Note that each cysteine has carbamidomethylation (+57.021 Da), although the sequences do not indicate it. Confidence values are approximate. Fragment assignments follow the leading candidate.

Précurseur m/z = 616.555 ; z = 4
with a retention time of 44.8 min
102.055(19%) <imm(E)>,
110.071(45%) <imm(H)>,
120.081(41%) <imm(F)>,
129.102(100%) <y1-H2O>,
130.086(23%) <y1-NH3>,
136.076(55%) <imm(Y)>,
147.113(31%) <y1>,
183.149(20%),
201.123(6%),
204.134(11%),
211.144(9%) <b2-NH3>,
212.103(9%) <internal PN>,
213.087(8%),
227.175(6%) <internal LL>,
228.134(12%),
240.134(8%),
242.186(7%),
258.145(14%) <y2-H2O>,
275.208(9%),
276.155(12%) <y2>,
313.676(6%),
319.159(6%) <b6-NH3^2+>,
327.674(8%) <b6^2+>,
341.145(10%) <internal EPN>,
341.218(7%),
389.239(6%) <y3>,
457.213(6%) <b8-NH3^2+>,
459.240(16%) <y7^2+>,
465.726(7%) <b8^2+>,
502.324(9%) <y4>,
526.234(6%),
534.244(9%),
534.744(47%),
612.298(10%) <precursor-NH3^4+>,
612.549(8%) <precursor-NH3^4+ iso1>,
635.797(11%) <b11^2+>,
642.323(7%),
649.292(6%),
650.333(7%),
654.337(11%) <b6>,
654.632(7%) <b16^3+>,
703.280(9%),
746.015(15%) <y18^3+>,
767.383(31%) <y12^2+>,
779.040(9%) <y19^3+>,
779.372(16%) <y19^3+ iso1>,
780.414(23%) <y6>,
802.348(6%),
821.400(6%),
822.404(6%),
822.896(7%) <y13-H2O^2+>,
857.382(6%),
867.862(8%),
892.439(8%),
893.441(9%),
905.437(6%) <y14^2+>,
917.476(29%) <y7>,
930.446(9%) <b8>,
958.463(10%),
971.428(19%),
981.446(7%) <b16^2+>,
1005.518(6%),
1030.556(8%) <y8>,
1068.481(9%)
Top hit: KVAMSHFEPNEYIHYDLLEK, probability 99%
Molecular formula: C113H167N27O33S | Calculated monoisotopic mass: 2462.1940 Da | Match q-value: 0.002 | From protein: Aconitate hydratase, mitochondrial (ACO2, Q99798) | Protein's organism: Homo sapiens | Observed mass: 2462.191 Da | Order not fixed by the main ion series: A3-H6, F7-E8, P9-E11, Y15-D16

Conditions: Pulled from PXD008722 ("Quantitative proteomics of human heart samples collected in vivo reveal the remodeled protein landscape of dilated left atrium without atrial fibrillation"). The sample was obtained from Homo sapiens. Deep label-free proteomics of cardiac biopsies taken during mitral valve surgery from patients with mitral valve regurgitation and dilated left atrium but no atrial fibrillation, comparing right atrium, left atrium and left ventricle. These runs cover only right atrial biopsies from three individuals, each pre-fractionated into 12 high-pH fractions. Sample conditions: material: right atrium biopsy; clinical group: mitral valve regurgitation; fraction: 7. Proteolytic enzyme: trypsin. How were the spectra acquired? On Q Exactive, using HCD.